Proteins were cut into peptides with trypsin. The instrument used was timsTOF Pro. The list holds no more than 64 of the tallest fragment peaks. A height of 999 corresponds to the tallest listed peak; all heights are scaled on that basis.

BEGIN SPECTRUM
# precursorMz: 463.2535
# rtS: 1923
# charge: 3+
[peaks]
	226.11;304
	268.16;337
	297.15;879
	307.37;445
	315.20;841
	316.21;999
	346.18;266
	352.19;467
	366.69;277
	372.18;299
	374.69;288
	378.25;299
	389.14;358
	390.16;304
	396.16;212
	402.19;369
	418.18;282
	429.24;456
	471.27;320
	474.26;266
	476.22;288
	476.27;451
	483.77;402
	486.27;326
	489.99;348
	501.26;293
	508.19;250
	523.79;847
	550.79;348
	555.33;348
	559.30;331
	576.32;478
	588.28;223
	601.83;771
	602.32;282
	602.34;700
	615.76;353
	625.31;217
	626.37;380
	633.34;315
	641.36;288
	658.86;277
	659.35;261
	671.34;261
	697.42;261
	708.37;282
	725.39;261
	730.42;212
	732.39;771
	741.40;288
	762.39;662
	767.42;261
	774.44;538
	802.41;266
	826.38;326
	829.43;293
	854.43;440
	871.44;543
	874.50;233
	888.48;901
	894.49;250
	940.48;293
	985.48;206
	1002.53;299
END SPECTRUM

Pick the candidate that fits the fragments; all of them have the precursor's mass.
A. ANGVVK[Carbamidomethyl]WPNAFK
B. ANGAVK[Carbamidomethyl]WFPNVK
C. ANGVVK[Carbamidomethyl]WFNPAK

Option C: ANGVVK[Carbamidomethyl]WFNPAK. b and y ions matched to peaks: 7 for A, 2 for B and 9 for C.

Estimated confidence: high, 90%
Peaks accounted for: 315.20 -> y3, 429.24 -> y4, 474.26 -> y7 2+, 523.79 -> y8 2+, 559.30 -> y5-NH3, 576.32 -> y5, 601.83 -> y10 2+, 626.37 -> b6, 658.86 -> y11 2+, 762.39 -> y6